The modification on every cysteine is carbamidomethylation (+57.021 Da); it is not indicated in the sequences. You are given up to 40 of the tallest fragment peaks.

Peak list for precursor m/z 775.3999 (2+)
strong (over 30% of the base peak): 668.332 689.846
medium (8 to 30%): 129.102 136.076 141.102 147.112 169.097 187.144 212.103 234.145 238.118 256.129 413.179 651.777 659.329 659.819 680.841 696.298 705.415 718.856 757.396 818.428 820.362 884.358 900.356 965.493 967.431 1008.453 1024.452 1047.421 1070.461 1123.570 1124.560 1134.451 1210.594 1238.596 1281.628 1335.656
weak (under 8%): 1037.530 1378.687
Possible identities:
- LTPNSSNMGSTLISK: 0.99
Share of listed intensity explained: 36%
Interpreted peaks: 668.332 -> y13^2+ | 1335.656 -> y13 | 659.819 -> y13-17^2+ | 1124.560 -> y11 | 234.145 -> y2 | 705.415 -> y7 | 129.102 -> y1-18 | 187.144 -> a2 | 718.856 -> y14^2+ | 1238.596 -> y12 | 659.329 -> y13-18^2+ | 147.112 -> y1 | 1037.530 -> y10
Likely co-fragmented peptide: TLHPDNM[Oxidation]AAGPASYGMTDTM[Oxidation]GR (3+, m/z 776.00): 696.298 -> y6 | 884.358 -> y8 | 967.431 -> b9 | 1024.452 -> b10 | 1047.421 -> y9 | 1134.451 -> y10

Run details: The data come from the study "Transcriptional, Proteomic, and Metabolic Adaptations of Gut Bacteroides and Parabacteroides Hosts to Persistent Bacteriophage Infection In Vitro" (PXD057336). Proteins were cut into peptides with trypsin. For these measurements the instrument was Orbitrap Exploris 480 and fragmentation was done by HCD.